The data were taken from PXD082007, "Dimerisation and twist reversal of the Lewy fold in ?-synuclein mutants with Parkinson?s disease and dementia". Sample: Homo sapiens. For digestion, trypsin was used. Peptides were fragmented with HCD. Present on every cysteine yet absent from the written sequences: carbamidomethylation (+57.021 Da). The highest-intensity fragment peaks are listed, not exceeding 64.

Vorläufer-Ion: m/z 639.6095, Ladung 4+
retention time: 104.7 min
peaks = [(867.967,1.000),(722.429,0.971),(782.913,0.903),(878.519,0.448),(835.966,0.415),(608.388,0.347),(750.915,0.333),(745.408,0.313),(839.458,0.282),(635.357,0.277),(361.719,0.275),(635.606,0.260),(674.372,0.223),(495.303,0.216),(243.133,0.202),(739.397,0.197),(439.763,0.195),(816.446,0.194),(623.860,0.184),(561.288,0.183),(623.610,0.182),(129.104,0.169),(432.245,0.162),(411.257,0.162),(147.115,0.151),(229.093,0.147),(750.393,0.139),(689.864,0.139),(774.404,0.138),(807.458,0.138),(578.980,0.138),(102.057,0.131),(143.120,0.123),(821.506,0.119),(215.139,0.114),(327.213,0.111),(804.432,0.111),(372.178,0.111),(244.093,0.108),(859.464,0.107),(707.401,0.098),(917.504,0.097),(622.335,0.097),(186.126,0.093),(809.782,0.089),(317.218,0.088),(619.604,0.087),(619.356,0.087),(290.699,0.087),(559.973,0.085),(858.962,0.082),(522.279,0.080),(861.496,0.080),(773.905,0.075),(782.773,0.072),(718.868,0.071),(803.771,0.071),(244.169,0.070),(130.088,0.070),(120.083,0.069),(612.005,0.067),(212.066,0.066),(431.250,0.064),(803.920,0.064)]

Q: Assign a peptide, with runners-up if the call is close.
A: GIRPAINVGLSVSRVGSAAQTRAM[+15.9949]K [0.99]

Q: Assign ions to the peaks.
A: y1-NH3 = 130.09 | a2 = 143.12 | y1 = 147.12 | b3 = 327.21 | b7 2+ = 361.72 | b8 2+ = 411.26 | b9-NH3 2+ = 431.25 | b9 2+ = 439.76 | b5 = 495.30 | y15 3+ = 522.28 | y16 3+ = 559.97 | y17 3+ = 578.98 | b6 = 608.39 | y18 3+ = 612.01 | y5 = 622.34 | prec-CH4SO 4+ = 623.61 | b13-H2O 2+ = 623.86 | prec-NH3 4+ = 635.36 | prec-NH3 4+ isotope = 635.61 | y13 2+ = 689.86 | y14-CH4SO 2+ = 707.40 | b7 = 722.43 | y14 2+ = 739.40 | y6 = 750.39 | y15-CH4SO 2+ = 750.92 | y15-H2O 2+ = 773.91 | y15-NH3 2+ = 774.40 | y15 2+ = 782.91 | b24 3+ = 803.77 | y16-CH4SO 2+ = 807.46 | b8 = 821.51 | y17-CH4SO 2+ = 835.97 | y16 2+ = 839.46 | y17-H2O 2+ = 858.96 | y17-H2O 2+ isotope = 859.46 | b9-NH3 = 861.50 | y17 2+ = 867.97 | b9 = 878.52 | y18 2+ = 917.50

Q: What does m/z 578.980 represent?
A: m/z 578.980 is due to y17 3+, that is, the last 17 residues (GLSVSRVGSAAQTRAMK), charge 3+.

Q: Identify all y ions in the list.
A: y1, y5, y6, y13, y14, y15, y16, y17 and y18.

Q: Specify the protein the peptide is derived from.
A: ATP synthase F(1) complex subunit alpha, mitochondrial (ATP5F1A, P25705), residues 403 to 427.